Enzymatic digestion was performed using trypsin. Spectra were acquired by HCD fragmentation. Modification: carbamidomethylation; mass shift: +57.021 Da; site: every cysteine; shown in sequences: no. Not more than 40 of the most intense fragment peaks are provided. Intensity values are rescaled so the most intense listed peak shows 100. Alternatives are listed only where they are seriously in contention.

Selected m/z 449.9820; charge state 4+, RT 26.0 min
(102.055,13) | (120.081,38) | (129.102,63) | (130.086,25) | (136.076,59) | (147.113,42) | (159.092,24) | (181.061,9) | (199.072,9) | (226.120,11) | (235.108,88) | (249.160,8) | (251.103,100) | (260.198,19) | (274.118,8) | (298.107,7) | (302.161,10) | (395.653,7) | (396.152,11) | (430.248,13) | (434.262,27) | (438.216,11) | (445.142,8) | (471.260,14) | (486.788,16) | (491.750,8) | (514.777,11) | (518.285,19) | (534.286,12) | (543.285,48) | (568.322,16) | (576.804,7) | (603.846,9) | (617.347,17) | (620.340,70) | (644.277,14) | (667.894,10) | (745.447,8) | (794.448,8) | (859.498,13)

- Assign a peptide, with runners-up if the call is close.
  EDAM(+15.99)KAYINKVEELK
Conf.: 0.99

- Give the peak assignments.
  y1 +K at 147.113; y2 +L at 260.198; y4 +EE at 518.285; y5 +V at 617.347; y6 +K at 745.447; y7 +N at 859.498; y7++ at 430.248; y8++ +I at 486.788; y9++ +Y at 568.322; y10++ +A at 603.846; y11++ +K at 667.894; y1-H2O at 129.102; y1-NH3 at 130.086; b3-H2O at 298.107; b4-H2O at 445.142; b6-H2O at 644.277; a1 at 102.055; internal NKVE at 471.260; imm. Y at 136.076

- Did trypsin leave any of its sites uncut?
  Cleavage did not occur after K5 and K10; the total is 2.

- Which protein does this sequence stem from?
  Acyl-CoA-binding protein (DBI, P07108), residues 68 to 82.